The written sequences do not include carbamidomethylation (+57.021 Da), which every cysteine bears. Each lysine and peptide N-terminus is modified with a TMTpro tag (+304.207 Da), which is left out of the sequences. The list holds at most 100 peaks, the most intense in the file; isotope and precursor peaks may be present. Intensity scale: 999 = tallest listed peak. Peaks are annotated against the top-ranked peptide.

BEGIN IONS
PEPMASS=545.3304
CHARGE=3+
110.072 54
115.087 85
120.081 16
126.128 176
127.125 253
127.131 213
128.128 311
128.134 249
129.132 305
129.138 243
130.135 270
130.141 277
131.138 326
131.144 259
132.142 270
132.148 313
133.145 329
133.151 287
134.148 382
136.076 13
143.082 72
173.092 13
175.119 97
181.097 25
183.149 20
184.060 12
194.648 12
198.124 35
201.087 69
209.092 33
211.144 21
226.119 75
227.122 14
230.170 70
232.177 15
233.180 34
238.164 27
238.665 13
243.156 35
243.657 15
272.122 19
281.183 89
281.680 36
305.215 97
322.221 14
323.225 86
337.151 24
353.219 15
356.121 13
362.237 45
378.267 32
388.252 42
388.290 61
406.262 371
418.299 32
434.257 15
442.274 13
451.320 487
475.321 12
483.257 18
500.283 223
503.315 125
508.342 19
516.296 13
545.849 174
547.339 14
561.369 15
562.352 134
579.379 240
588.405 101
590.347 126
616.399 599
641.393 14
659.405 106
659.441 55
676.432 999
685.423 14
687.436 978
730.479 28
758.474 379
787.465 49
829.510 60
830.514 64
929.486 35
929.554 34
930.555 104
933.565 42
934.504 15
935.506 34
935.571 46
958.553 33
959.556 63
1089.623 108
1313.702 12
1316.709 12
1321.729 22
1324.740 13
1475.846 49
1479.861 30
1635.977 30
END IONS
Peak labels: 676.43 (y3) | 687.44 (b4) | 616.40 (b3) | 451.32 (y1) | 134.15 (tag reporter) | 758.47 (b5) | 406.26 (b1) | 133.15 (tag reporter) | 131.14 (tag reporter) | 132.15 (tag reporter) | 128.13 (tag reporter) | 129.13 (tag reporter) | 133.15 (tag reporter) | 130.14 (tag reporter) | 132.14 (tag reporter) | 130.14 (tag reporter) | 131.14 (tag reporter) | 127.13 (tag reporter) | 128.13 (tag reporter) | 129.14 (tag reporter) | 579.38 (y2) | 127.13 (tag reporter) | 126.13 (tag reporter) | 562.35 (y2-NH3) | 503.32 (b2) | 659.41 (y3-NH3) | 930.56 (a7) | 588.41 (a3) | 305.22 (whole tag) | 115.09 (AA-CO internal) | 226.12 (PQ internal) | 143.08 (AA internal) | 201.09 (AE internal) | 830.51 (b6+i) | 829.51 (b6) | 659.44 (a4) | 787.47 (y4-H2O) | 281.68 (y2-NH3(2+)) | 198.12 (PQ-CO internal) | 958.55 (b7) | 378.27 (a1) | 730.48 (a5) | 211.14 (PL internal) | 183.15 (PL-CO internal) | 272.12 (AAE internal) | 561.37 (y2-H2O) | 353.22 (PLAA internal) | 227.12 (PQ internal+i) | 173.09 (AE-CO internal) | 475.32 (a2)
Peptide call: TPLAAAEPQK
Probability: 0.99
Other candidates: none in contention
Formula: C61[13C]14H126N14[15N]4O21 | Calculated mass: 1632.9696 Da | Matched intensity: 83% | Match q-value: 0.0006 | Source protein: Microtubule-associated protein (MAP4, A0A9F5IVT9) | Observed mass: 1632.969 Da | Residues whose order the peaks leave open: none

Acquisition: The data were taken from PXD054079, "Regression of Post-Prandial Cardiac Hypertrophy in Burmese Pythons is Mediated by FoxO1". Sample source (organism): Python bivittatus. Experimental condition: material: heart ventricle tissue; mixed: pooled feeding timepoints (TMT multiplex). Proteins were digested with trypsin. Spectra from Q Exactive HF-X. Fragments with a clear isotope pattern were recalculated as singly charged ions.